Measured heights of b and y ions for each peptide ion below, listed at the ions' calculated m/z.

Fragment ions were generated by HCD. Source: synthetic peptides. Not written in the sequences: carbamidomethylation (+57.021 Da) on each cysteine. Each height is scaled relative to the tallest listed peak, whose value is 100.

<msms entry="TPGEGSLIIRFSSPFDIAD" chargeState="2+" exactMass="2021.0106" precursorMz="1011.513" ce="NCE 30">
<Mz>134.045 199.108 205.082 256.129 385.172 442.193 529.225 642.309 673.359 677.314 755.393 764.346 795.420 852.933 868.477 909.475 944.994 960.989 998.447 1024.579 1154.548 1171.647 1258.679 1267.632 1345.711 1380.716 1493.800 1580.832 1637.853 1704.859 1823.917</Mz>
<abundance>5.0 34.2 18.0 27.5 48.6 7.9 10.1 19.2 6.5 36.6 23.9 10.7 5.7 100.0 8.9 20.4 13.4 11.7 8.9 21.7 34.1 7.7 20.4 42.9 28.5 23.7 10.0 10.6 18.1 6.3 10.1</abundance>
<ion>"y1" "b2" "y2" "b3" "b4" "b5" "b6" "b7" "b13^2" "y6" "b8" "y7" "b15^2" "b16^2" "b9" "b17^2" "b18^2" "y18^2" "y9" "b10" "y10" "b11" "b12" "y11" "b13" "y12" "y13" "y14" "y15" "b16" "y17"</ion>
</msms>

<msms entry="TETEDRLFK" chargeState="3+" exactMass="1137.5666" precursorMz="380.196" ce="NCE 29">
<Mz>147.113 231.098 282.187 294.181 339.700 404.222 407.265 454.745 519.267 563.366 678.393 807.436 845.400 908.484</Mz>
<abundance>27.3 24.3 2.7 7.9 10.9 10.2 1.1 100.0 21.8 5.4 16.5 11.3 2.1 1.7</abundance>
<ion>"y1" "b2" "y4^2" "y2" "y5^2" "y6^2" "y3" "y7^2" "y8^2" "y4" "y5" "y6" "b7" "y7"</ion>
</msms>

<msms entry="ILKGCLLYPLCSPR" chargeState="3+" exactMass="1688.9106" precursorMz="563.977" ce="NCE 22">
<Mz>175.119 227.175 260.121 272.172 286.665 316.663 343.207 355.270 359.204 365.189 399.749 446.721 481.281 503.263 519.234 529.807 559.805 572.323 586.349 632.318 666.364 685.407 729.371 732.379 788.921 798.491 892.435 961.554 1005.519 1058.607 1171.691</Mz>
<abundance>0.2 3.2 0.8 0.7 0.2 0.2 5.1 1.8 3.0 94.8 10.7 27.9 12.1 0.3 14.1 3.3 0.2 6.2 1.3 7.0 0.4 15.6 100.0 4.3 1.2 32.8 14.6 21.2 0.6 0.3 0.4</abundance>
<ion>"y1" "b2" "y4^2" "y2" "b5^2" "y5^2" "b6^2" "b3" "y3" "y6^2" "b7^2" "y7^2" "b8^2" "y8^2" "y4" "b9^2" "y9^2" "b5" "b10^2" "y5" "b11^2" "b6" "y6" "y12^2" "y13^2" "b7" "y7" "b8" "y8" "b9" "b10"</ion>
</msms>

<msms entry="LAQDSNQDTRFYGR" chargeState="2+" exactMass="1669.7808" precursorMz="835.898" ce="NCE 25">
<Mz>175.119 185.128 232.140 313.187 395.204 428.214 542.272 622.294 638.799 679.808 743.837 757.348 779.356 799.421 872.374 1129.523 1496.676</Mz>
<abundance>6.0 2.4 4.4 1.9 3.2 3.4 3.9 100.0 1.8 3.5 3.5 2.2 3.1 47.8 29.1 3.8 2.9</abundance>
<ion>"y1" "b2" "y2" "b3" "y3" "b4" "y4" "y10^2" "b11^2" "y11^2" "y12^2" "b7" "y13^2" "y6" "b8" "b10" "b13"</ion>
</msms>